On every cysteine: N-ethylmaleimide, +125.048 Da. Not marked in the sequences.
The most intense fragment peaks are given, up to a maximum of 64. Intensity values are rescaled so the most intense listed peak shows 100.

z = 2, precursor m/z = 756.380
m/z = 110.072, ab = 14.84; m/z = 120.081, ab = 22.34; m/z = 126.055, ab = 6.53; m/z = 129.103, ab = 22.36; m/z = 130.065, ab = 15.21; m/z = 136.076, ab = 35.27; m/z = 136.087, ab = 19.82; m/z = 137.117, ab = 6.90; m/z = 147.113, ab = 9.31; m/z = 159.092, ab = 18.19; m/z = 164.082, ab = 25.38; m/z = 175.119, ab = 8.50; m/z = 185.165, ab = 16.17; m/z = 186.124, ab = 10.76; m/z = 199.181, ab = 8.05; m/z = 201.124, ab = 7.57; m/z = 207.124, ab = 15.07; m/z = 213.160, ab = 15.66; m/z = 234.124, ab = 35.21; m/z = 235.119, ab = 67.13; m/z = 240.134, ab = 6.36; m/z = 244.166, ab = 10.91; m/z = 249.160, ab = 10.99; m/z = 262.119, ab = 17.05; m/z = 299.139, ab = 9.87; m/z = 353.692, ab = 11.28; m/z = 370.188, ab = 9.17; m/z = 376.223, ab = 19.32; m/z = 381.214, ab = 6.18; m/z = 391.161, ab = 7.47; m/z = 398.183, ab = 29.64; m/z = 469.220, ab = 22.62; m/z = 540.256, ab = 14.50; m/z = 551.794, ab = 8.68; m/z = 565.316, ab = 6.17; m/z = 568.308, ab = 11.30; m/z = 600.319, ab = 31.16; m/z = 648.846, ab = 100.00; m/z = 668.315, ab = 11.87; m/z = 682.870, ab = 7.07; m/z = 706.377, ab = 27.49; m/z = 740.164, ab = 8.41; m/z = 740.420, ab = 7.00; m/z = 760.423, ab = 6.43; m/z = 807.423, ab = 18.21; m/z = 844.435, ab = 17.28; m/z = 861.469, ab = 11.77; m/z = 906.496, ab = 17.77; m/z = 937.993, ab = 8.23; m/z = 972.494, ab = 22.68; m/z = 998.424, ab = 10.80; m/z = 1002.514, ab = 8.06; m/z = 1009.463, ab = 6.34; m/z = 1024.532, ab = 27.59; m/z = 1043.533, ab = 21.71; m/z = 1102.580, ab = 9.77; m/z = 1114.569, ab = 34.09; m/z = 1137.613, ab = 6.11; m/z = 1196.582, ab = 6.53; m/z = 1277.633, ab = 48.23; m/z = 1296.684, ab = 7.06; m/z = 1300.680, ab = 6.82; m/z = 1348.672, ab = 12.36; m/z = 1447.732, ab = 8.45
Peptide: (+26.02)-HAYAAGAPVYFYR [0.80]
Fragment ions: 110.072 = immonium H, 120.081 = immonium F, 136.076 = immonium Y, 136.087 = a1, 164.082 = b1, 175.119 = y1, 207.124 = a2, 235.119 = b2, 370.188 = a3, 398.183 = b3, 469.220 = b4, 540.256 = b5, 668.315 = b7, 844.435 = y6, 972.494 = y8, 1043.533 = y9, 1114.569 = y10, 1277.633 = y11, 1348.672 = y12

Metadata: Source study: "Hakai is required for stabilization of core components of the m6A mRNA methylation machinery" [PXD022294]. Species sampled: Drosophila melanogaster. Sample conditions: strain: S2R+; material: cells; silac mix: Hakai knockdown (heavy) vs lacZ control knockdown (light), forward. The peptides result from digestion with trypsin. The fragmentation method was HCD, and the measurements were made on Q Exactive Plus.